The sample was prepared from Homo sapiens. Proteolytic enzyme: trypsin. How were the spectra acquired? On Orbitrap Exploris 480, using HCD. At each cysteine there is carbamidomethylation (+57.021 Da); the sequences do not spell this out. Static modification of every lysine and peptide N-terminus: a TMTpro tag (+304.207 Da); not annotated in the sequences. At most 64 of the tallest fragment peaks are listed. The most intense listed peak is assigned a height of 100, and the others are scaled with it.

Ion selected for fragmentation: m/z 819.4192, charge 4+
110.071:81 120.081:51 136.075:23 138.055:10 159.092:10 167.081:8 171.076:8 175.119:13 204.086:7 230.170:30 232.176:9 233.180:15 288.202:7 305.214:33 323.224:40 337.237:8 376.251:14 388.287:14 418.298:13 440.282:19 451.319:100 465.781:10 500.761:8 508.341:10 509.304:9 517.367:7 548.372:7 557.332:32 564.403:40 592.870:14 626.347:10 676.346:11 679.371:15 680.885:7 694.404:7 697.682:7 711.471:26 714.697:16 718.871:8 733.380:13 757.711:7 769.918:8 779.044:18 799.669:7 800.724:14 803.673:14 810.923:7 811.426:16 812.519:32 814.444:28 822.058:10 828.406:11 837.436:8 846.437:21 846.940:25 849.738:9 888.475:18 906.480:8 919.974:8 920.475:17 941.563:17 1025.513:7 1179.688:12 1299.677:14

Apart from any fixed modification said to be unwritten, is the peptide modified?
Yes, modified as follows: oxidation on M9.

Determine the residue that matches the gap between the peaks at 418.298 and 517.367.
With a residue mass of 99.068, valine (V) matches the gap of 99.069.

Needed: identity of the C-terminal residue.
Lysine, symbol K.

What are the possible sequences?
LVRPEVDVM(+15.99)CTAFHDNEETFLK - 99%

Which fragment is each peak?
110.071 imm. H; 120.081 imm. F; 305.214 whole tag; 337.237 b(3) 2+; 418.298 b(1); 451.319 y(1); 517.367 b(2); 557.332 b(7) 2+; 564.403 y(2); 697.682 b(15) 3+; 711.471 y(3); 718.871 y(9) 2+; 810.923 b(11) 2+; 812.519 y(4); 837.436 b(12)-H2O 2+; 846.437 b(12) 2+; 846.940 b(12) 2+ isotope; 919.974 b(13) 2+; 920.475 b(13) 2+ isotope; 941.563 y(5); 1299.677 y(8)